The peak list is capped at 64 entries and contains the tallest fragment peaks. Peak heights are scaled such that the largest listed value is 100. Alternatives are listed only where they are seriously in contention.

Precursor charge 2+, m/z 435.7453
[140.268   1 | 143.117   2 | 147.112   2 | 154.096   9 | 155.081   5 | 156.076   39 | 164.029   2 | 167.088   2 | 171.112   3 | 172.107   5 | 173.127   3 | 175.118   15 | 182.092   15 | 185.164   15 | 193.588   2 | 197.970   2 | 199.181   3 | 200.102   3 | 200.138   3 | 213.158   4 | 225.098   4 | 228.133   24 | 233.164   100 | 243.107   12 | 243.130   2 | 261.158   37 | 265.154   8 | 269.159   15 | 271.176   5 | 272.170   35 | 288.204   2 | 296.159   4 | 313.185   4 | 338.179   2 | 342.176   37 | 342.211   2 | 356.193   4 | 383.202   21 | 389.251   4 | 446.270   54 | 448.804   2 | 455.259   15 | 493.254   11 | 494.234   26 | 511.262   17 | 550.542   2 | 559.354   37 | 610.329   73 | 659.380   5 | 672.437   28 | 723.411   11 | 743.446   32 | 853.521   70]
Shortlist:
1. FLVQNIH [99%]
Elemental formula: C41H63N11O10; Calculated monoisotopic mass: 869.4759 Da; Error: +0.1 ppm; Explained intensity: 54%; Backbone bonds with an ion: 6 of 6; Termini: one end was not made by the enzyme; Residues whose order the peaks leave open: none
What each peak is:
y1: 156.076
y2: 269.159
y3: 383.202
y4: 511.262
y5: 610.329
y6: 723.411
b2: 261.158
y4-NH3: 494.234
a2: 233.164
internal LV-CO: 185.164
internal VQ-CO: 200.138
internal LV: 213.158
internal VQ: 228.133
internal QN: 243.107
internal VQN: 342.176
internal QNI: 356.193
internal LVQN: 455.259

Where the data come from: Species of origin: Homo sapiens. Sample conditions: strain: HCT116; material: cells; treatment: doxorubicin and biotin; dose: doxorubicin 1 µM; biotin 50 µM; time: 24 h; medium: McCoy's 5A with dialyzed FBS; extract: streptavidin enrichment of biotinylated proteins. The peptides come from proteins digested with trypsin. Measurements were performed with Q Exactive as the instrument. Multiply charged fragments may be listed at their singly charged m/z, since the data were charge-deconvoluted.